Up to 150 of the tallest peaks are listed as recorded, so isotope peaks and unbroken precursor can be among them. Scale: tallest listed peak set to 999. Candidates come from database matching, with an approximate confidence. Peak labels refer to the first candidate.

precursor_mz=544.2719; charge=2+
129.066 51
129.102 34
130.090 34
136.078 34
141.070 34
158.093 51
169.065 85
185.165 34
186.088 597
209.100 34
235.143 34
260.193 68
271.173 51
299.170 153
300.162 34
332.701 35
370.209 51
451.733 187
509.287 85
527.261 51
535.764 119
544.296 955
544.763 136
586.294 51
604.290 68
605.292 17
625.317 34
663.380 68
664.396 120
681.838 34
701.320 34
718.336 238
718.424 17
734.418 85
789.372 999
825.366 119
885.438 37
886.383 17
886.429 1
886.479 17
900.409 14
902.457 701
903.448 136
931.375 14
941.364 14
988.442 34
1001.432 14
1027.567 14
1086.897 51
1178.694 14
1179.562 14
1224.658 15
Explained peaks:
- y1-H2O, 129.102
- a2, 158.093
- b2, 186.088
- y2, 260.193
- a3, 271.173
- b3, 299.170
- b4, 370.209
- y8²⁺, 451.733
- prec-NH3²⁺, 535.764
- y5, 604.290
- y5 M+1, 605.292
- y6-NH3, 701.320
- y6, 718.336
- y7, 789.372
- y8-NH3, 885.438
- y8, 902.457
Best candidate: GQIANNDDLK, probability 0.99
Chemical formula: C44H74N14O18
Theoretical neutral mass: 1086.5306 Da
Intensity explained: 57%
Cleavages seen: 5 of 9
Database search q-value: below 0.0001
Precursor neutral mass: 1086.529 Da
Stretches of unproven order: G1-Q2, N6-D8, L9-K10

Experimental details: Experimental condition: organism: Schwanniomyces etchellsii; strain: CECT 11406; material: yeast cells. Proteolysis: trypsin. The spectra were recorded on TripleTOF 6600+.